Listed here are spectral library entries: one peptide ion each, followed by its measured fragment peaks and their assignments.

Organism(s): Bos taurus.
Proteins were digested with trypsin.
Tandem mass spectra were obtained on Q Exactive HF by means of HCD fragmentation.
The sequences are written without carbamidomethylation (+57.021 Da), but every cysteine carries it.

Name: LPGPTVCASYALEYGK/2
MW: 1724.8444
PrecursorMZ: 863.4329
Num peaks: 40
155.083 13
157.133 15
166.498 13
185.128 24
193.373 14
198.088 20
201.123 20
204.134 37 y2+
242.151 18
244.166 24
256.130 18 internal GPT
268.165 67 b3+
286.178 25
303.972 42
304.014 31
351.527 15
367.192 25 y3+
367.239 27
426.198 51
434.236 16
496.242 17 y4+
550.284 23
670.815 34
690.137 20
729.857 26 y13++
748.367 19
799.489 26
806.889 100 y15++
854.940 20
857.058 18
871.494 31
872.484 17
1049.519 20
1117.550 19 b11+
1161.521 52 y10+
1168.661 81
1276.618 39
1339.605 23
1340.639 76
1515.723 37 y14+
Confidence: confident, 99%

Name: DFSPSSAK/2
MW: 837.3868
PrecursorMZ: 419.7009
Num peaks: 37
143.670 3
147.113 6 y1+
149.023 100
151.481 3
152.859 2
158.091 2
159.112 6
167.034 6
173.097 3
175.087 4
175.119 10
185.165 24
213.160 9
216.851 16
216.878 13
217.098 3
218.151 3 y2+
235.108 48 a2+
245.137 4 y5++
263.102 10 b2+
279.649 9 y6-H2O++
303.996 7
305.181 4 y3+
314.181 5
319.175 4
392.213 4 y4+
411.253 4
412.185 4
425.260 6
489.266 20 y5+
526.310 9
576.296 36 y6+
583.181 3
627.356 61
652.340 5
726.422 9
799.018 3
Confidence: confident, 99%